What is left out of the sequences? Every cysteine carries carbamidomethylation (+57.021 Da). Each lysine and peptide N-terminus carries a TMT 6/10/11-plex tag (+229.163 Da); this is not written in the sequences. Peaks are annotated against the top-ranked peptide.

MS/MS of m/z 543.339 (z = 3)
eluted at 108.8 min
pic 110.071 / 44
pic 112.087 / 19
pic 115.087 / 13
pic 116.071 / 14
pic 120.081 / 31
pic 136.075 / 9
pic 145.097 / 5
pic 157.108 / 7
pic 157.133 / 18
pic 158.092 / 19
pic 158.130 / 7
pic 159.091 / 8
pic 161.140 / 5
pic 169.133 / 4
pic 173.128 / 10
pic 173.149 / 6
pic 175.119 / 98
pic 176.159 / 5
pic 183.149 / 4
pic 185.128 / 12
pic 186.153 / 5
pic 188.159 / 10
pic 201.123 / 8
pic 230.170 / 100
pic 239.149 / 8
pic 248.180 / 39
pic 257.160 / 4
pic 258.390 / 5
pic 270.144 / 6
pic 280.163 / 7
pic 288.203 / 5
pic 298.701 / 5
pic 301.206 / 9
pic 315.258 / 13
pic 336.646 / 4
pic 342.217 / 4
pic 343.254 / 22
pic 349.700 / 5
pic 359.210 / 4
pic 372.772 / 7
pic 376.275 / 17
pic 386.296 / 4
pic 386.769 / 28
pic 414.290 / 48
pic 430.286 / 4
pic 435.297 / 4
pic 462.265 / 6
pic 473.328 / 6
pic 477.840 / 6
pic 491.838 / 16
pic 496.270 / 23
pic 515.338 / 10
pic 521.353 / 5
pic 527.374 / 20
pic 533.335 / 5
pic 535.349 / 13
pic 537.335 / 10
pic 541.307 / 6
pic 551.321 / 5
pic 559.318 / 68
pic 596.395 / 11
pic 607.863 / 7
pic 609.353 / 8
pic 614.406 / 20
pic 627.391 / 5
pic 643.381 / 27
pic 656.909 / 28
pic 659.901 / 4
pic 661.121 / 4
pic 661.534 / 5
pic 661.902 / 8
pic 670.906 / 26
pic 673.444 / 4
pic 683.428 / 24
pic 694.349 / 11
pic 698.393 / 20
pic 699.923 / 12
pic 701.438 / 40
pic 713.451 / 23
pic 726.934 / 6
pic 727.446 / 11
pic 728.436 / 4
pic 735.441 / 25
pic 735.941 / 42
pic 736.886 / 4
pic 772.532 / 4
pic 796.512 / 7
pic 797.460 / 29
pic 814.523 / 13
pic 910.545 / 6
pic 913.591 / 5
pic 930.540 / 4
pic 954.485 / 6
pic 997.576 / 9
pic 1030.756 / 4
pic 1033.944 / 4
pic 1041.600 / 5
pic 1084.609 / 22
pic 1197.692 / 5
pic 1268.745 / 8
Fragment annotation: 230.170: cleaved tag, 175.119: y1, 559.318: y5, 414.290: b2, 701.438: b5, 797.460: y7-NH3, 643.381: y12^2+, 670.906: b11^2+, 683.428: b5-H2O, 1084.609: y10-NH3, 343.254: b1, 527.374: b3, 614.406: b4, 698.393: y6-NH3, 158.092: y1-NH3, 112.087: R-NH3 immonium, 157.133: internal AI-CO, 315.258: a1, 814.523: b6, 535.349: b8^2+, 185.128: internal AI, 596.395: b4-H2O, 727.446: b12^2+, 173.128: internal IS-CO, 537.335: parent-H2O^3+, 997.576: y9-NH3, 661.902: b11-H2O^2+, 201.123: internal IS, 607.863: y11^2+, 796.512: b6-H2O, 157.108: y1-H2O, 280.163: y5^2+, 910.545: y8-NH3, 541.307: y5-H2O, 462.265: y4, 349.700: y6-NH3^2+, 1197.692: y11-NH3, 551.321: y10^2+, 288.203: y2, 913.591: b7, 627.391: b10^2+, 386.296: a2, 673.444: a5
Match: LAISSIVRPSSIR
Confidence in the match: confident, 99%
Other possibilities: nothing close
Mods: only the fixed ones; Matched intensity: 58%; Cleavages seen: 12 of 12; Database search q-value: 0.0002; Taxon: Mus musculus; Neutral mass: 1626.995 Da; Stretches of unproven order: none

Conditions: The sample was taken from Mus musculus. Lysis in urea, Lys-C/trypsin digestion, TMT10plex labelling, pooled, basic pH reverse-phase fractionation into 18 fractions, nanoLC-MS/MS on Q Exactive Plus, data-dependent acquisition. The sample: material: primary lung fibroblasts; tmt channels: control, hypoosmotic, hyperosmotic, low temperature, high temperature (duplicates) mixed in one run. The proteins underwent trypsin digestion. The peptide ions were fragmented by HCD.